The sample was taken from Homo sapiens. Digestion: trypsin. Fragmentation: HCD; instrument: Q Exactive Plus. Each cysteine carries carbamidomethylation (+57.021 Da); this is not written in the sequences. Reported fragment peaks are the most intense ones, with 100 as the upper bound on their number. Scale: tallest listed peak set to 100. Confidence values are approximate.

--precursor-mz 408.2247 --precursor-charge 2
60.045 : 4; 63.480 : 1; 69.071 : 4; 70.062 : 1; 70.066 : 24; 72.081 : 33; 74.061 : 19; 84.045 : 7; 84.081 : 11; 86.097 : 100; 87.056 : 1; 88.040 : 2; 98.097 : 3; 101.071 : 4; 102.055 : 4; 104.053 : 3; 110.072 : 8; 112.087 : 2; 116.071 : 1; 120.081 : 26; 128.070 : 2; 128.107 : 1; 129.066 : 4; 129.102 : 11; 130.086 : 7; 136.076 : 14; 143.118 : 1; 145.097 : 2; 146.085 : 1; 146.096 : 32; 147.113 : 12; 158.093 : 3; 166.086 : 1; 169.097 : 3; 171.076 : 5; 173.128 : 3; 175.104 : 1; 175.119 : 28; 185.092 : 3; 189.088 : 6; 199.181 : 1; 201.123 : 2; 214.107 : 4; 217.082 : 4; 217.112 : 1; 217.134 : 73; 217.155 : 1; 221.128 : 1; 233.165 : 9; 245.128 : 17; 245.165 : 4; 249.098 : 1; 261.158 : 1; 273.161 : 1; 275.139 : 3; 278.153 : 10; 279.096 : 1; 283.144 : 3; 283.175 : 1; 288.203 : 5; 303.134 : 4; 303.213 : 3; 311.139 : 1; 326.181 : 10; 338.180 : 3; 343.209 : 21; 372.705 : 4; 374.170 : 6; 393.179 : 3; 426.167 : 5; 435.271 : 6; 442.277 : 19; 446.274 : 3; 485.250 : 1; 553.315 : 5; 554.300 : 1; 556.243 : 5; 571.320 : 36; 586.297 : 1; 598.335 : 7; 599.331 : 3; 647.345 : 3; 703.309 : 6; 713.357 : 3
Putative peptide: (+26)-AFEVPAR
Confidence in the match: moderate
Next best: -
Measured neutral mass: 814.435 Da
Explained peaks: {"imm. P": 70.07, "imm. V": 72.08, "imm. E-18": 84.05, "imm. E": 102.06, "imm. R-17": 112.09, "imm. F": 120.08, "y1-17": 158.09, "internal PA": 169.10, "y1": 175.12, "a2": 217.13, "b2": 245.13, "y3-17": 326.18, "y3": 343.21, "b3": 374.17, "y4": 442.28, "y5": 571.32}